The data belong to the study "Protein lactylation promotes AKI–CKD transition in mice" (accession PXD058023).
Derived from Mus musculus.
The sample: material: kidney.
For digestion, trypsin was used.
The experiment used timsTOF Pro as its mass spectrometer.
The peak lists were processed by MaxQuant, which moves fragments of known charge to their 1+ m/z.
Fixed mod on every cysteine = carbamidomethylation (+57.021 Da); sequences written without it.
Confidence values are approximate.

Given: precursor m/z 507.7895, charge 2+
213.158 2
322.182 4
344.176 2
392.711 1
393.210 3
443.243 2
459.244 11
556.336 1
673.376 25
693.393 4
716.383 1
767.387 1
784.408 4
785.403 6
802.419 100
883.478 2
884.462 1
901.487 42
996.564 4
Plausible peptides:
#1 IVEK[hydroxyisobutyryl]HFR | strong
PTMs: hydroxyisobutyrylation on K4
Chemical formula: C47H75N13O12
Monoisotopic mass: 1013.5658 Da
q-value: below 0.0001
Protein match: Protein LSM12 (Lsm12, Q9D0R8)
Organism: Mus musculus
Precursor neutral mass: 1013.564 Da
Interpreted peaks: y2 at 322.18; y3 at 459.24; y4 at 673.38; y5 at 802.42; y6 at 901.49; b2 at 213.16; b4 at 556.34; b5 at 693.39; y5-H2O at 784.41; y5-H2O 2+ at 392.71; y6-H2O at 883.48; y6-NH3 at 884.46